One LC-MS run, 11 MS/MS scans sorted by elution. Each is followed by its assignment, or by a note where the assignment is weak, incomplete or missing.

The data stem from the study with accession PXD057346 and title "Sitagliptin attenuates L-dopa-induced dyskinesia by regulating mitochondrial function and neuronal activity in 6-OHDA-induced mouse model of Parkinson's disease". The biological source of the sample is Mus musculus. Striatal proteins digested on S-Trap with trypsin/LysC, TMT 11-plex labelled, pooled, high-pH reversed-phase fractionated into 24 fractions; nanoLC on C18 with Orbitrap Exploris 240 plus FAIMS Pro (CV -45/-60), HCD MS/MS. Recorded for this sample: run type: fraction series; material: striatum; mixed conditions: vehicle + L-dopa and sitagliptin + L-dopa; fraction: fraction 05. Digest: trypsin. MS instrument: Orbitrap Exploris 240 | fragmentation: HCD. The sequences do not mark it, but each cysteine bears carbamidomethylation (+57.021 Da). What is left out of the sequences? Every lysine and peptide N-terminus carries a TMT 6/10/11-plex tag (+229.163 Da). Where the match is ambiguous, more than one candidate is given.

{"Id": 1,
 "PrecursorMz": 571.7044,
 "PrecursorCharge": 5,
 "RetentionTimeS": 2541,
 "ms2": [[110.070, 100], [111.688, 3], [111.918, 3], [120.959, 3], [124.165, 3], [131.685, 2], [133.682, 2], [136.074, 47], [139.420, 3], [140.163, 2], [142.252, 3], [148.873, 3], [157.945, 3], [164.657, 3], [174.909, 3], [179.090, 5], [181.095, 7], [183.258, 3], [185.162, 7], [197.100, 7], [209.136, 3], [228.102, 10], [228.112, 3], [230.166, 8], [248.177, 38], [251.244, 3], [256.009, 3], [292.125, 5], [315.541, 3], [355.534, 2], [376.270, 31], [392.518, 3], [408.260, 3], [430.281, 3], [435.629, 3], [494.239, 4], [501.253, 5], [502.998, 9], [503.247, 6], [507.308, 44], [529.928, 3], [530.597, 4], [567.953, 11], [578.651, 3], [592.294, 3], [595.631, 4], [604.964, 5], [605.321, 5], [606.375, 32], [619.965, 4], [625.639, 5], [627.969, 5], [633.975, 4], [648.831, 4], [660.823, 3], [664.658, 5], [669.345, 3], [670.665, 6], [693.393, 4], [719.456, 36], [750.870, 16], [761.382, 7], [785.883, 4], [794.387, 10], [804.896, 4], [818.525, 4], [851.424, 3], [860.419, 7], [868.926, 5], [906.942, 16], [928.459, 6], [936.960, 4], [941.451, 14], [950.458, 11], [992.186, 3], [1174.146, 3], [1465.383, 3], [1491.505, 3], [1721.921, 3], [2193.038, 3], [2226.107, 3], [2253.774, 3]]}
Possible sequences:
#1 YQLSIHEREDSPQSHVLVMK (90%)
Assignments: 110.070 -> imm H | 136.074 -> imm Y | 230.166 -> cleaved tag | 376.270 -> y1 | 507.308 -> y2 | 529.928 -> b11^3 | 604.964 -> b13^3 | 606.375 -> y3 | 633.975 -> b14^3 | 719.456 -> y4 | 750.870 -> b10^2 | 785.883 -> b11-NH3^2 | 794.387 -> b11^2 | 818.525 -> y5 | 906.942 -> b13^2 | 941.451 -> b14-H2O^2 | 950.458 -> b14^2

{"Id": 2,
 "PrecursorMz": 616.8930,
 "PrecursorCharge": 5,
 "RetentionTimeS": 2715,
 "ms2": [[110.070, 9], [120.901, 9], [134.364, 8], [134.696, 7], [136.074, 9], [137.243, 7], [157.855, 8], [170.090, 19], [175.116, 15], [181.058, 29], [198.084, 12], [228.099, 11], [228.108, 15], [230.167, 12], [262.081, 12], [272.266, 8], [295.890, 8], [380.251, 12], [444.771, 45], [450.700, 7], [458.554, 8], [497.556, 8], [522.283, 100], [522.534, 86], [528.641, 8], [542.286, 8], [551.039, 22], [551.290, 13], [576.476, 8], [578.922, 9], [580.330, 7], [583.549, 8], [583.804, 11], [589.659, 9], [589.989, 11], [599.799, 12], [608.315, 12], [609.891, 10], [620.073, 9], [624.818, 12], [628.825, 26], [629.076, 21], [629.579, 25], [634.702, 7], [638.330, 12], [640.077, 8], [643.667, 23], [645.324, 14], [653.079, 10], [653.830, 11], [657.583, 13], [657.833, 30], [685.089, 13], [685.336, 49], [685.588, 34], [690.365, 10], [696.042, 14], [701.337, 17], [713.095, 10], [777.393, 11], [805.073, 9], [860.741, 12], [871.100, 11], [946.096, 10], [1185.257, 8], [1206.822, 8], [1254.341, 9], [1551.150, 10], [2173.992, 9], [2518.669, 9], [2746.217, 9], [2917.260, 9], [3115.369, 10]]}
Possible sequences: no confident match

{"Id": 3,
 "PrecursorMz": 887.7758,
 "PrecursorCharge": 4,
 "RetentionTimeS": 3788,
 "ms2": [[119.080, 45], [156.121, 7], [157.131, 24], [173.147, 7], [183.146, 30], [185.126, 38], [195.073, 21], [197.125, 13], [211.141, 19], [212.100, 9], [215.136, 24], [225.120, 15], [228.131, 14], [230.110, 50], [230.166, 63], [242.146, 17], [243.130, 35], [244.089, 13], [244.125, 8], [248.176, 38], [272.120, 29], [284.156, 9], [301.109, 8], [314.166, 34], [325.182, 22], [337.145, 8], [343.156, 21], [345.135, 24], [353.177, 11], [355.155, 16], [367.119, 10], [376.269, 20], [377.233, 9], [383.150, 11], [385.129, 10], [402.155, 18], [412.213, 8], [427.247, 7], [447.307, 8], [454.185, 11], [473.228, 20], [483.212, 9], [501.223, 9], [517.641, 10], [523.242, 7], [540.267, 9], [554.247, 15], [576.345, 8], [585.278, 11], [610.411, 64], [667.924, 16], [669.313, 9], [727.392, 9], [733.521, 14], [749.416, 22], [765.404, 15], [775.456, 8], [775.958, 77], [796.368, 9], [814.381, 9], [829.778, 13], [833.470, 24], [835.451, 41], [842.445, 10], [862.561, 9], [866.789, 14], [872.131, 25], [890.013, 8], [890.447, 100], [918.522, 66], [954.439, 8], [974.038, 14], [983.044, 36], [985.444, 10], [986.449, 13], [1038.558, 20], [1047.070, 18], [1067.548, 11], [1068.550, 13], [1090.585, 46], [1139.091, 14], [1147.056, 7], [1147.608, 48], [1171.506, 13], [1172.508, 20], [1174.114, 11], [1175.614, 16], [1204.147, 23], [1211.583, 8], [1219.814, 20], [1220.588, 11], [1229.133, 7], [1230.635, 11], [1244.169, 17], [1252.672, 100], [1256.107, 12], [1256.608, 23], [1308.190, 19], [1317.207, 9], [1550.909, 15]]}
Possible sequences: no reliable match

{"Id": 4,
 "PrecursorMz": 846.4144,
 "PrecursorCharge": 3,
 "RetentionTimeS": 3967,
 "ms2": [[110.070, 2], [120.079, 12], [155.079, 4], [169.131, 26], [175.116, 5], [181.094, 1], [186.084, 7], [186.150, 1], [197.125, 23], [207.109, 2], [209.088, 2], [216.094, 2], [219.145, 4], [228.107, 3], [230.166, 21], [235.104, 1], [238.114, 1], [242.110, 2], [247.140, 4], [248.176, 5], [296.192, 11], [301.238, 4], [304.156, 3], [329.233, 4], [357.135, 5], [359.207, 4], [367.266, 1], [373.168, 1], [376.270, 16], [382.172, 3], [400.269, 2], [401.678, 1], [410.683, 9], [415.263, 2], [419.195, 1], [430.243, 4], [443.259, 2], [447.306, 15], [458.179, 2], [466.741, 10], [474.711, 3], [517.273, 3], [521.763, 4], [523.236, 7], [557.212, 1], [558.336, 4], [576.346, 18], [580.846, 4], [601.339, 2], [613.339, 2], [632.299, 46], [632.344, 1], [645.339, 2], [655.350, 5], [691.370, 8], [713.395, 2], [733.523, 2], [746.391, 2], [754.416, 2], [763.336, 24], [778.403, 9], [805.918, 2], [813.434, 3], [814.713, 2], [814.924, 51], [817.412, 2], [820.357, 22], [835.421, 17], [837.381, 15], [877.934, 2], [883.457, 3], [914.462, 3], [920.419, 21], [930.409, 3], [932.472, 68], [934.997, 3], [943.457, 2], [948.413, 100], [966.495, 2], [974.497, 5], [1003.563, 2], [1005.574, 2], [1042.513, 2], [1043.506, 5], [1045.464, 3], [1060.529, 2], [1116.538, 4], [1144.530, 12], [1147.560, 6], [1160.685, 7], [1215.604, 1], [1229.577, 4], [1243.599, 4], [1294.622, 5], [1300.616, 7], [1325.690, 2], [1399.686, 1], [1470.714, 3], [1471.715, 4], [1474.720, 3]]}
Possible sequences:
#1 EASDMGQPVVFSQPGSDEAK (99%)
Assignments: 120.079 -> imm F | 155.079 -> int PG | 169.131 -> int PV-CO | 186.084 -> int GQ | 197.125 -> int PV | 207.109 -> int FS-CO | 216.094 -> int SQ | 219.145 -> int VF-CO | 230.166 -> cleaved tag | 235.104 -> int FS | 242.110 -> int PGS | 247.140 -> int VF | 296.192 -> int PVV | 357.135 -> int PGSD | 359.207 -> b1 | 376.270 -> y1 | 430.243 -> b2 | 443.259 -> int PVVF | 447.306 -> y2 | 466.741 -> y7^2 | 517.273 -> b3 | 521.763 -> y8-H2O^2 | 557.212 -> int PGSDEA | 558.336 -> y3-H2O | 576.346 -> y3 | 632.299 -> b4 | 691.370 -> y4 | 763.336 -> b5 | 778.403 -> y5 | 817.412 -> y6-H2O | 820.357 -> b6 | 835.421 -> y6 | 914.462 -> y7-H2O | 920.419 -> a7 | 930.409 -> b7-H2O | 932.472 -> y7 | 948.413 -> b7 | 1042.513 -> y8-H2O | 1043.506 -> y8-NH3 | 1045.464 -> b8 | 1060.529 -> y8 | 1116.538 -> a9 | 1144.530 -> b9 | 1147.560 -> y9 | 1215.604 -> a10 | 1243.599 -> b10 | 1294.622 -> y10

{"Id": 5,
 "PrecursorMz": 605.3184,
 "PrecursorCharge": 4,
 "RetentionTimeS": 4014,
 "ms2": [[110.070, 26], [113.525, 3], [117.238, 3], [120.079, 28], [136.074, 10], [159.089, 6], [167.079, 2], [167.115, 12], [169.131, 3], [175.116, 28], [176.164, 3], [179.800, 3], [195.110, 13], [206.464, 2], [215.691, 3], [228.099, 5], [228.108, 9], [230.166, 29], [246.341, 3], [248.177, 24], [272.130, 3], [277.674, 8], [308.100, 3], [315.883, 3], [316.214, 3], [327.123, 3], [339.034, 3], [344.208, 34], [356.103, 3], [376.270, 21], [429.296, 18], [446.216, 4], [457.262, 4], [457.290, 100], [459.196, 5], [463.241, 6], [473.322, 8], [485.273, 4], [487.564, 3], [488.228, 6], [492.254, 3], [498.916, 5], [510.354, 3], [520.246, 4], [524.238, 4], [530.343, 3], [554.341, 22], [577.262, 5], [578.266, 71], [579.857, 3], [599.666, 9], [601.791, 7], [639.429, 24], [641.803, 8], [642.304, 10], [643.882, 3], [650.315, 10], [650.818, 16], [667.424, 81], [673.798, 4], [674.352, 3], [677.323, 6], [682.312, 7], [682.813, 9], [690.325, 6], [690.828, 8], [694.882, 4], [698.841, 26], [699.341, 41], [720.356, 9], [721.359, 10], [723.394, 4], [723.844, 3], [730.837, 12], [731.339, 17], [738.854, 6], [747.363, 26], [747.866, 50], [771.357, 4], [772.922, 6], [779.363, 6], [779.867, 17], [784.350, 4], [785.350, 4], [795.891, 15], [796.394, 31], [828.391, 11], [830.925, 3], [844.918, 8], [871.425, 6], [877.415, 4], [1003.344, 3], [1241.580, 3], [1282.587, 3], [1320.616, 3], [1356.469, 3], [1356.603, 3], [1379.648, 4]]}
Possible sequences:
#1 NLPLPPPPPPRGGDLM(ox)AYDR (90%)
Assignments: 136.074 -> imm Y | 175.116 -> y1 | 230.166 -> cleaved tag | 272.130 -> y2-H2O | 316.214 -> a1 | 344.208 -> b1 | 429.296 -> a2 | 457.290 -> b2 | 487.564 -> y13^3 | 524.238 -> y4 | 554.341 -> b3 | 639.429 -> a4 | 650.315 -> y12-CH4SO^2 | 650.818 -> y12-CH4SO^2+i | 667.424 -> b4 | 673.798 -> y12-NH3^2 | 682.312 -> y12^2 | 682.813 -> y12^2+i | 698.841 -> y13-CH4SO^2 | 699.341 -> y13-CH4SO^2+i | 720.356 -> y6-CH4SO | 730.837 -> y13^2 | 731.339 -> y13^2+i | 747.363 -> y14-CH4SO^2 | 779.363 -> y14^2 | 784.350 -> y6

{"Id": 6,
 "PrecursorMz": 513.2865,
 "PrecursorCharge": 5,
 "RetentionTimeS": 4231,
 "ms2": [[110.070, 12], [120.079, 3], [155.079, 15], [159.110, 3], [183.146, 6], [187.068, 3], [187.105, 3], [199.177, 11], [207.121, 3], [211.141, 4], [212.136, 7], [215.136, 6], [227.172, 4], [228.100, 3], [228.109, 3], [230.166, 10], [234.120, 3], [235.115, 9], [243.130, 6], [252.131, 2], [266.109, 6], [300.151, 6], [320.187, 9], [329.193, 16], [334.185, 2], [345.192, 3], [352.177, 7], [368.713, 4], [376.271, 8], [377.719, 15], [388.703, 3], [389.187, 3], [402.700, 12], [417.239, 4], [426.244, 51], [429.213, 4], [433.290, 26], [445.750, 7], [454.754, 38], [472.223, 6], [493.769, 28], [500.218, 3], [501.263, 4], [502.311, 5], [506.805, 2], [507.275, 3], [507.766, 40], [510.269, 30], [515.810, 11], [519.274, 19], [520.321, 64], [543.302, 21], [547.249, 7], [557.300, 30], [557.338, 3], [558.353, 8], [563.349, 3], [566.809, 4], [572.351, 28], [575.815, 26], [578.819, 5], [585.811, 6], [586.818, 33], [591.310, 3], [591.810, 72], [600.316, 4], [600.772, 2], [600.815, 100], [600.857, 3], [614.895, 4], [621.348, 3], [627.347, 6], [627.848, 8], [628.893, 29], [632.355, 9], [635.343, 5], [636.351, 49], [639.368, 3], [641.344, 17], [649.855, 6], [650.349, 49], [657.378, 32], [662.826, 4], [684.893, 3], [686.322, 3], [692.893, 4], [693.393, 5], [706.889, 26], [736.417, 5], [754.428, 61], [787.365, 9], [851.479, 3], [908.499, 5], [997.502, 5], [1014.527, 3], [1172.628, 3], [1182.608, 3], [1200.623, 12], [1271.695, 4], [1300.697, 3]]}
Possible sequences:
#1 NSDRTPLVSVLLEGPPHSGK isolated at M+1 (90%)
Assignments: 110.070 -> imm H | 155.079 -> int GP | 159.110 -> int VS-CO | 183.146 -> int PL-CO | 187.068 -> int EG | 187.105 -> int VS | 199.177 -> int LL-CO | 207.121 -> int PH-CO | 211.141 -> int PL | 215.136 -> int LE-CO | 227.172 -> int LL | 230.166 -> cleaved tag | 235.115 -> int PH | 243.130 -> int LE | 252.131 -> int GPP | 300.151 -> int LEG | 320.187 -> y4-H2O^2 | 329.193 -> y4^2 | 368.713 -> y5-H2O^2 | 376.271 -> y1 | 377.719 -> y5^2 | 389.187 -> int GPPH | 417.239 -> y6-H2O^2 | 426.244 -> y6^2 | 433.290 -> y2 | 445.750 -> y7-H2O^2 | 454.754 -> y7^2 | 502.311 -> y3-H2O | 507.275 -> b7^2 | 510.269 -> y8-H2O^2 | 519.274 -> y8^2 | 520.321 -> y3 | 566.809 -> y9-H2O^2 | 575.815 -> y9^2 | 591.810 -> b9-NH3^2 | 632.355 -> y10^2 | 639.368 -> y4-H2O | 641.344 -> b10-NH3^2 | 649.855 -> b10^2 | 657.378 -> y4 | 736.417 -> y5-H2O | 754.428 -> y5 | 851.479 -> y6 | 908.499 -> y7 | 1182.608 -> b9-NH3

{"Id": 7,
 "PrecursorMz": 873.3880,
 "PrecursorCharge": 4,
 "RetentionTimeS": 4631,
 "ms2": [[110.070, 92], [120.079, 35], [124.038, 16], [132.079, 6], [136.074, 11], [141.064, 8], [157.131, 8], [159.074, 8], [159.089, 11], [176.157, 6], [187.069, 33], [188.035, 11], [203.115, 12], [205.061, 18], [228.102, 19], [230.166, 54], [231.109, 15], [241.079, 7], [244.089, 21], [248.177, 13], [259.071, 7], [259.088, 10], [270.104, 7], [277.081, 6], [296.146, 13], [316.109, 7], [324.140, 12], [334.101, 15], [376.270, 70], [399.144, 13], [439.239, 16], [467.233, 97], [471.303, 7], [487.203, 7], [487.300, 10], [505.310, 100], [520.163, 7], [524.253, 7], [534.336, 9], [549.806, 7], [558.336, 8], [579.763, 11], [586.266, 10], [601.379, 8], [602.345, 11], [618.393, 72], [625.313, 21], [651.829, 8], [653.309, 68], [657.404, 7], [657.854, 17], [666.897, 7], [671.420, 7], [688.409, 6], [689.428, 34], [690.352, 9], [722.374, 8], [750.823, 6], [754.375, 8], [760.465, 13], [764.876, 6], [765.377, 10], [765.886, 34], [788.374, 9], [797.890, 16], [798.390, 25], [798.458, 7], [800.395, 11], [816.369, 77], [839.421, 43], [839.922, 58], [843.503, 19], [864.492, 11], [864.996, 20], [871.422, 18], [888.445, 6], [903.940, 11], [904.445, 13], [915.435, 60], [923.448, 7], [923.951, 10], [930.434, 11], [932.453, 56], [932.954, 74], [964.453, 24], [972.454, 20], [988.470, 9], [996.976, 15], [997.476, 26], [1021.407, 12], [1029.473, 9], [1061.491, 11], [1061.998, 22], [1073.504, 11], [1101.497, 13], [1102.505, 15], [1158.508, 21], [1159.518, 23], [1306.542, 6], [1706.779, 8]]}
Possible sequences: no reliable match

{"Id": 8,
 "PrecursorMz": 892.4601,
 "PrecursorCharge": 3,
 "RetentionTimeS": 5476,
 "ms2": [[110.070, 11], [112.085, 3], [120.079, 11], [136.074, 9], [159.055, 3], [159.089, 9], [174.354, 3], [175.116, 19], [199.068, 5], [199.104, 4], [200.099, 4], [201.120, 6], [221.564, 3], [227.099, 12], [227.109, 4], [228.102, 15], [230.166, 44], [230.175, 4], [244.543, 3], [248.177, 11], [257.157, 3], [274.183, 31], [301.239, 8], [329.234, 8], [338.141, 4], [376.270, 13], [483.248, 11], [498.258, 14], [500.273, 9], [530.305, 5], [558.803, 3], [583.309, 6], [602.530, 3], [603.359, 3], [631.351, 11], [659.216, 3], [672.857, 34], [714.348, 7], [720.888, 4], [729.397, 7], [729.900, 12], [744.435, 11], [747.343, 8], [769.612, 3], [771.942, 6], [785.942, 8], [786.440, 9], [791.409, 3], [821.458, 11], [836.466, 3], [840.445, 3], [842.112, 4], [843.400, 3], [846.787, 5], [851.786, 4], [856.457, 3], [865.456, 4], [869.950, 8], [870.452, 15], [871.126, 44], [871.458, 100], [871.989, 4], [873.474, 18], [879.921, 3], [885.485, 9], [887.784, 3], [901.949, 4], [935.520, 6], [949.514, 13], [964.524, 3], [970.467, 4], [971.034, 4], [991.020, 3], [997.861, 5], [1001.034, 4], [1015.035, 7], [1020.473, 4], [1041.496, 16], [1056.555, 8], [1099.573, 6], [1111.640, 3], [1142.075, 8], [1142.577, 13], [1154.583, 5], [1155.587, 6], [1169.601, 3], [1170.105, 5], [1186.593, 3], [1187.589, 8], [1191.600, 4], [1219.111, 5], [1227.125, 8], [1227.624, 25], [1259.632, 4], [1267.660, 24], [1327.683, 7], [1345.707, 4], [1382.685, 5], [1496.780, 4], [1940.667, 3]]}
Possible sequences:
#1 VSNTLESRLDLIAQQMM(ox)PEVR (80%)
#2 VSNTLESRLDLIAQQM(ox)MPEVR (15%)
Same sequence; the site is what is uncertain.
Assignments for the first candidate: 112.085 -> imm R-NH3 | 175.116 -> y1 | 230.166 -> cleaved tag | 257.157 -> y2-NH3 | 274.183 -> y2 | 301.239 -> a1 | 329.234 -> b1 | 483.248 -> y4-NH3 | 500.273 -> y4 | 530.305 -> b3 | 558.803 -> b8^2 | 583.309 -> y5-CH4SO | 603.359 -> a4 | 631.351 -> b4 | 672.857 -> b10^2 | 714.348 -> y6-CH4SO | 720.888 -> b11-NH3^2 | 729.397 -> b11^2 | 729.900 -> b11^2+i | 744.435 -> b5 | 785.942 -> b12^2 | 786.440 -> b12^2+i | 821.458 -> b13^2 | 869.950 -> y15-CH4SO^2 | 870.452 -> y15-CH4SO^2+i | 871.126 -> parent-CH4SO^3 | 871.458 -> parent-CH4SO^3+i | 873.474 -> b6 | 885.485 -> b14^2 | 901.949 -> y15^2 | 949.514 -> b15^2 | 970.467 -> y8-CH4SO | 1015.035 -> b16^2 | 1041.496 -> y9-CH4SO | 1099.573 -> b8-NH3 | 1154.583 -> y10-CH4SO | 1155.587 -> y10-CH4SO+i | 1267.660 -> y11-CH4SO | 1327.683 -> b10-NH3 | 1382.685 -> y12-CH4SO

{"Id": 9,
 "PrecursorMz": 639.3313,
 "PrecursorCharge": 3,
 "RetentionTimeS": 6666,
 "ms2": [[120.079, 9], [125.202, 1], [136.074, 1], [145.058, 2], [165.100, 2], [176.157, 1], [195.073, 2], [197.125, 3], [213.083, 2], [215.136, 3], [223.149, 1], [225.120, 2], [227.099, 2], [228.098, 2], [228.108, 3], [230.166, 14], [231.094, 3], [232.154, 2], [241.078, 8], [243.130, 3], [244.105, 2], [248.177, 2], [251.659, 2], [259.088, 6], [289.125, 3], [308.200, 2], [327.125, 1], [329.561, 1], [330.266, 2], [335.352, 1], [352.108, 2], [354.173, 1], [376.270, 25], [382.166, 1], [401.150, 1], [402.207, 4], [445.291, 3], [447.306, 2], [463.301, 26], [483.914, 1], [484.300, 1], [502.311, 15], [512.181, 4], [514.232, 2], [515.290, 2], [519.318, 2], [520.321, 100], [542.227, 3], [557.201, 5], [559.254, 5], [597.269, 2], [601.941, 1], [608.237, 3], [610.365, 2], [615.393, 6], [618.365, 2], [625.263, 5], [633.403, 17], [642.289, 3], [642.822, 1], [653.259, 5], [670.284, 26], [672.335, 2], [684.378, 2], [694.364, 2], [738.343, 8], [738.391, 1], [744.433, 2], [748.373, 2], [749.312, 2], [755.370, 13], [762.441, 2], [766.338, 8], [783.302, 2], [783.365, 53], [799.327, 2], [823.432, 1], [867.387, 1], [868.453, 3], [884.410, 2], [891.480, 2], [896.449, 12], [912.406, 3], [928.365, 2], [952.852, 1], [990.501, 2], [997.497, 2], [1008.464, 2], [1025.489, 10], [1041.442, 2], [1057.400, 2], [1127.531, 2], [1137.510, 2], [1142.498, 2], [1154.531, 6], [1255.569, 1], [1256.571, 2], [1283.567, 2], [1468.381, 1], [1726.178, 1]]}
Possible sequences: no peptide assigned

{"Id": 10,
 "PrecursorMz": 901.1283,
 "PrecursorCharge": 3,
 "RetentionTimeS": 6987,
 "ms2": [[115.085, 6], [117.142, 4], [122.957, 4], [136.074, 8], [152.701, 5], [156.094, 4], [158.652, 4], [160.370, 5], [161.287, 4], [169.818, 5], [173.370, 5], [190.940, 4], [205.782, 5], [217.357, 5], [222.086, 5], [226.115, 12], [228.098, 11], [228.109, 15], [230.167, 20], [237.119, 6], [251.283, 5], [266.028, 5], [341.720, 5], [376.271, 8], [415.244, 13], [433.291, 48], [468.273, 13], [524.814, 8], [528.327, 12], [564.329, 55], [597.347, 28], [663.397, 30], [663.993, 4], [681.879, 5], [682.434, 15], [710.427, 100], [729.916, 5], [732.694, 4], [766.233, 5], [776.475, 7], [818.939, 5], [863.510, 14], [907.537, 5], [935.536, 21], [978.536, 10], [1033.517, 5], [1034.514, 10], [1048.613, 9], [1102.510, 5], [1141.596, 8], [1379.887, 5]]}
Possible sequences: none found

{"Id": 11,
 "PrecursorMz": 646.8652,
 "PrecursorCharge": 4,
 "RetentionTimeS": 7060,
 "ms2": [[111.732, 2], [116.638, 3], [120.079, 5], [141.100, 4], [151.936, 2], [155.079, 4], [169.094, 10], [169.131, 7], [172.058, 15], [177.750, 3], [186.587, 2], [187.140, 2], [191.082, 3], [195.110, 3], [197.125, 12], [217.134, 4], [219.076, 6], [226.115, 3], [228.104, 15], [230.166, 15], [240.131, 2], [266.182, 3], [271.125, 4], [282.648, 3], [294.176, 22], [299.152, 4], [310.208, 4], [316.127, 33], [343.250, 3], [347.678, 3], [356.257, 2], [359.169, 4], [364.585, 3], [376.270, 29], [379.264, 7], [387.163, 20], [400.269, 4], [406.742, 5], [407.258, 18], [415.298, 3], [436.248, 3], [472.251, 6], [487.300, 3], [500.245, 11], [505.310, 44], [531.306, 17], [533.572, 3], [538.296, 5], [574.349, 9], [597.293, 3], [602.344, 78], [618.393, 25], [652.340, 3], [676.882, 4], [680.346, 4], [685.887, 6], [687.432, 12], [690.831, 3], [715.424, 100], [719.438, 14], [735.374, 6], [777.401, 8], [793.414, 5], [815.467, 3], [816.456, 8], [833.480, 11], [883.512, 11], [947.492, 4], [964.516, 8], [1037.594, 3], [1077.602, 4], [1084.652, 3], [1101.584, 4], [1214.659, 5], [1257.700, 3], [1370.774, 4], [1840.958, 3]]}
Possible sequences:
#1 IGMAIPAM(ox)AIPPVIMNTLEK (99%)
Assignments: 141.100 -> int PA-CO | 169.094 -> int PA | 169.131 -> int PV-CO | 191.082 -> int AM(ox)-CO | 195.110 -> int PP | 197.125 -> int PV | 219.076 -> int AM(ox) | 230.166 -> cleaved tag | 294.176 -> int PPV | 310.208 -> int PVI | 316.127 -> int PAM(ox) | 343.250 -> b1 | 359.169 -> int IMN | 376.270 -> y1 | 387.163 -> int PAM(ox)A | 400.269 -> b2 | 407.258 -> int IPPV | 487.300 -> y2-H2O | 500.245 -> int PAM(ox)AI | 505.310 -> y2 | 531.306 -> b3 | 538.296 -> int PPVIM | 574.349 -> a4 | 597.293 -> int PAM(ox)AIP | 602.344 -> b4 | 618.393 -> y3 | 652.340 -> int PPVIMN | 676.882 -> y10-H2O^2 | 685.887 -> y10^2 | 687.432 -> a5 | 715.424 -> b5 | 719.438 -> y4 | 815.467 -> y5-H2O | 816.456 -> y5-NH3 | 833.480 -> y5 | 883.512 -> b7 | 947.492 -> y6-NH3 | 964.516 -> y6 | 1077.602 -> y7 | 1101.584 -> b9 | 1214.659 -> b10 | 1370.774 -> y10